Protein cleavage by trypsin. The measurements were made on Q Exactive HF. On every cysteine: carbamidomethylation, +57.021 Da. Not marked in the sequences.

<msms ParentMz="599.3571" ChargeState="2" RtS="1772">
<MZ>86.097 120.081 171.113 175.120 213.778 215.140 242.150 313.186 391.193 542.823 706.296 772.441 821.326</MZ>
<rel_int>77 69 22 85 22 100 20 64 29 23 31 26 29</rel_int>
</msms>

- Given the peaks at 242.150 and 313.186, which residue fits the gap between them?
  The separation is 71.036, consistent with alanine (A) at residue mass 71.037.

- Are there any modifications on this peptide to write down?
  No.

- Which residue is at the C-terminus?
  Residue: arginine (R).

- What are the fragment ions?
  y1 (175.120) | y7 (772.441) | b2 (171.113) | b3 (242.150) | b4 (313.186) | Imm-L/I (86.097)

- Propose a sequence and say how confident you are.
  - LGAAIAATTPRR (very strong)

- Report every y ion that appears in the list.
  y1 and y7.

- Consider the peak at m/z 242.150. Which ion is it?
  The ion b3 gives the peak at m/z 242.150; it corresponds to the first 3 residues (LGA), charge 1+.